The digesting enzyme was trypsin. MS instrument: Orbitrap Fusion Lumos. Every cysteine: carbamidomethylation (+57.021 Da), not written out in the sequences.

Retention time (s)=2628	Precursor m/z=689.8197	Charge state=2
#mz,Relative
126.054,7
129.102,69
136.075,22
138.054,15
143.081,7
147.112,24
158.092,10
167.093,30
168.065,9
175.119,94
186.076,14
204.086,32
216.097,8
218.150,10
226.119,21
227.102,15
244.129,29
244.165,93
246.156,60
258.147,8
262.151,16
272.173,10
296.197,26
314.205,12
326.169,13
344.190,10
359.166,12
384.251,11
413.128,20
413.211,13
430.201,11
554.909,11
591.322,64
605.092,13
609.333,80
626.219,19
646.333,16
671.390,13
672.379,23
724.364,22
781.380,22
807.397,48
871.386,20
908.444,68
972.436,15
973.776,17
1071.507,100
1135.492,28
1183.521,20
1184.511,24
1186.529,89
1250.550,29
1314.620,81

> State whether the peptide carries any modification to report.
The answer is yes: oxidation on M5.

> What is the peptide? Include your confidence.
KDYTM[Oxidation]DGTYIR
Assignment confidence: 99%
Also possible: nothing close

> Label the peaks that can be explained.
136.075 imm Y, 158.092 y1-NH3, 175.119 y1, 226.119 b2-H2O, 227.102 b2-NH3, 244.129 b2, 591.322 y5-H2O, 609.333 y5, 724.364 y6, 807.397 y7-CH4SO, 871.386 y7, 908.444 y8-CH4SO, 972.436 y8, 1071.507 y9-CH4SO, 1135.492 y9, 1186.529 b10-H2O, 1250.550 y10

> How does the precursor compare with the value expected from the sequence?
Theoretical m/z = 689.8190, thus error = +1.0 ppm.

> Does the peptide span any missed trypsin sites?
1 in total, after K1.

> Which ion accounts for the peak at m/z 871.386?
The ion y7 gives the peak at m/z 871.386; it corresponds to the last 7 residues (MDGTYIR), charge 1+.